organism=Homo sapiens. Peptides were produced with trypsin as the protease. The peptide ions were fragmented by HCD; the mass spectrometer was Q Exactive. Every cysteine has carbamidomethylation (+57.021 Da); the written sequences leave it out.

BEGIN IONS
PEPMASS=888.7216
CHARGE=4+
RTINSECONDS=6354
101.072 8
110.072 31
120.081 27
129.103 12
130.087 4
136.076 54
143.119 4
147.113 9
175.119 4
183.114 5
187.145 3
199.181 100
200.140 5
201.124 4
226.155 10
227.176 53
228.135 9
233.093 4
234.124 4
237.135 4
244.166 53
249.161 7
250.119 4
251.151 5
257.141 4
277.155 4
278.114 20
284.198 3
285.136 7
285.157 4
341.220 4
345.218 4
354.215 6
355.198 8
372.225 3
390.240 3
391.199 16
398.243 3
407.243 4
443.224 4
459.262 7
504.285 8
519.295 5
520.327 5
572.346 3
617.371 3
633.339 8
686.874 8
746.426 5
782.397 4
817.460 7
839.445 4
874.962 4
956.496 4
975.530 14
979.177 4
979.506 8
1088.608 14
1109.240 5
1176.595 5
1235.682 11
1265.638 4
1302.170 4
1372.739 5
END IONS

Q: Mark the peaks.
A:
m/z 147.113: y1 +K
m/z 244.166: y2 +P
m/z 372.225: y3 +Q
m/z 519.295: y4 +F
m/z 633.339: y5 +N
m/z 746.426: y6 +I
m/z 817.460: y7 +A
m/z 975.530: y9 +SA
m/z 1088.608: y10 +L
m/z 1235.682: y11 +F
m/z 1372.739: y12 +H
m/z 686.874: y12++
m/z 839.445: y15++ +SAF
m/z 874.962: y16++ +A
m/z 956.496: y17++ +Y
m/z 979.177: y26+++
m/z 1109.240: y29+++ +YNL
m/z 227.176: b2 +IL
m/z 390.240: b3 +Y
m/z 504.285: b4 +N
m/z 617.371: b5 +L
m/z 129.103: y1-H2O
m/z 130.087: y1-NH3
m/z 226.155: y2-H2O
m/z 354.215: y3-H2O
m/z 355.198: y3-NH3
m/z 199.181: a2
m/z 183.114: internal LS-H2O
m/z 200.140: internal NL-CO
m/z 201.124: internal LS
m/z 228.135: internal NL
m/z 237.135: internal VH
m/z 249.161: internal LY-CO
m/z 250.119: internal YN-CO
m/z 251.151: internal HL
m/z 257.141: internal FH-CO
m/z 277.155: internal LY
m/z 278.114: internal YN
m/z 284.198: internal LGL
m/z 285.136: internal FH
m/z 285.157: internal NLG
m/z 391.199: internal LYN
m/z 398.243: internal NLGL
m/z 407.243: internal GLVH
m/z 101.072: Q immonium
m/z 110.072: H immonium
m/z 120.081: F immonium
m/z 136.076: Y immonium
m/z 979.506: y26+++ isotope

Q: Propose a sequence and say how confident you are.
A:
1. ILYNLGLVHLTM[Oxidation]QQYASAFHFLSAAINFQPK (99%)

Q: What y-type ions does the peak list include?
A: y1, y2, y3, y4, y5, y6, y7, y9, y10, y11, y12, y15, y16, y17, y26 and y29.